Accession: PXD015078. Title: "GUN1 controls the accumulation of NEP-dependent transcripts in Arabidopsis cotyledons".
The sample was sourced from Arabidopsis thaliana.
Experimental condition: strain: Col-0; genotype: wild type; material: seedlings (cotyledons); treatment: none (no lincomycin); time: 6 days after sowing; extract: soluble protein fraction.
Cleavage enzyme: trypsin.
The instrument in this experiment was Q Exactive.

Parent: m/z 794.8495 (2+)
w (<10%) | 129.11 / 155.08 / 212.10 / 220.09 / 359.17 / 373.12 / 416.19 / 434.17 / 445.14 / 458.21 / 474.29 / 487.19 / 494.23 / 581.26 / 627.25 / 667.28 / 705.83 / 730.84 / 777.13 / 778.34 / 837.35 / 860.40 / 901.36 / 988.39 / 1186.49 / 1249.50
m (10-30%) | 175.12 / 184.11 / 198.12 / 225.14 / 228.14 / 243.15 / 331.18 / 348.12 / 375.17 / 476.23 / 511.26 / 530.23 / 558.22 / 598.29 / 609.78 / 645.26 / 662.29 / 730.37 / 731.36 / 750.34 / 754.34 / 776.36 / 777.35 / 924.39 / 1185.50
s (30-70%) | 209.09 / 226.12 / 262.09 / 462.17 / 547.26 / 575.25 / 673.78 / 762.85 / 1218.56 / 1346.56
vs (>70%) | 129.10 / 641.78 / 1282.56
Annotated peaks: 175.12 = y(1); 667.28 = y(7); 901.36 = y(9); 988.39 = y(10); 1249.50 = y(13); 1346.56 = y(14); 673.78 = y(14)++; 243.15 = b(2); 359.17 = y(4)-NH3; 837.35 = y(9)-CH4SO; 924.39 = y(10)-CH4SO; 1185.50 = y(13)-CH4SO; 1282.56 = y(14)-CH4SO; 641.78 = y(14)-CH4SO++; 225.14 = b(2)-H2O; 226.12 = b(2)-NH3; 627.25 = b(13)-NH3++; 762.85 = precursor-CH4SO++; 129.11 = imm R
Assignment: NKPGGFSSM[Oxidation]GSM[Oxidation]GSGR, probability 0.90
Modified residues: oxidation on M9 and oxidation on M12 | Chemical formula: C62H101N21O24S2 | Precursor error: +4.7 ppm | Matched intensity: 38% | Cleavages seen: 6 of 15 | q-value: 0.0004 | Observed mass: 1587.684 Da | Order taken from the database: N1-K2, G4-F6, S8-M9, G10-G15